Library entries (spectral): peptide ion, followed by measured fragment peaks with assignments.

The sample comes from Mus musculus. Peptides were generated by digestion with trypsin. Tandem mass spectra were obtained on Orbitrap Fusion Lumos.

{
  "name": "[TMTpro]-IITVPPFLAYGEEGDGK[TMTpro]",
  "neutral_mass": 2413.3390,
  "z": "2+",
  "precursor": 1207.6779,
  "mz_values": [230.169, 305.213, 319.193, 342.180, 388.286, 390.302, 418.297, 420.240, 451.318, 455.264, 508.340, 526.301, 531.381, 579.377, 588.403, 614.418, 632.429, 678.374, 680.388, 687.471, 689.364, 703.501, 713.487, 731.498, 809.432, 842.332, 938.473, 995.494, 1004.467, 1158.554, 1176.115, 1176.517, 1229.595, 1342.673, 1363.674, 1586.799, 1587.800, 1666.843, 1683.850, 1684.853],
  "intensity_values": [21, 38, 7, 10, 9, 41, 98, 9, 25, 13, 48, 14, 52, 8, 19, 37, 94, 8, 22, 7, 6, 21, 37, 56, 12, 7, 6, 19, 6, 18, 8, 13, 12, 9, 8, 7, 15, 8, 30, 100],
  "ann": ["", "whole tag", "", "int. PPF", "", "a1", "b1", "", "y1", "int. PPFL", "y2", "int. PPFLA", "b2", "", "", "b3-H2O", "b3", "", "y4", "", "int. PPFLAY", "a4", "b4-H2O", "b4", "y5", "", "y6", "y7", "", "y8", "", "", "y9", "y10", "", "y12", "", "", "y13", ""]
}
P(correct): 99%

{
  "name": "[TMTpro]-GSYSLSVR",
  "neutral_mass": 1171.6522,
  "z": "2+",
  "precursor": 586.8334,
  "mz_values": [110.071, 136.076, 158.092, 175.119, 230.170, 233.180, 257.160, 274.187, 305.214, 344.192, 361.219, 373.220, 441.239, 449.267, 450.248, 451.319, 474.301, 522.356, 561.332, 612.330, 647.403, 681.351, 699.361, 724.397, 794.432, 797.448, 811.428, 812.442, 868.451, 881.466, 899.476, 912.476, 940.481, 943.493, 980.528, 987.529, 994.500, 1011.518, 1142.645, 1154.648],
  "intensity_values": [22, 10, 13, 83, 25, 8, 11, 8, 12, 10, 8, 6, 6, 10, 15, 15, 8, 7, 6, 22, 7, 17, 49, 8, 8, 8, 7, 21, 8, 24, 31, 10, 10, 21, 9, 6, 19, 100, 7, 13],
  "ann": ["", "imm Y", "y1-NH3", "y1", "", "", "y2-NH3", "y2", "whole tag", "y3-NH3", "y3", "", "", "b2", "", "", "y4", "", "y5", "b3", "", "b4-H2O", "b4", "y6", "b5-H2O", "", "y7", "b5", "", "b6-H2O", "b6", "", "", "", "b7-H2O", "", "", "", "", ""]
}
P(correct): 99%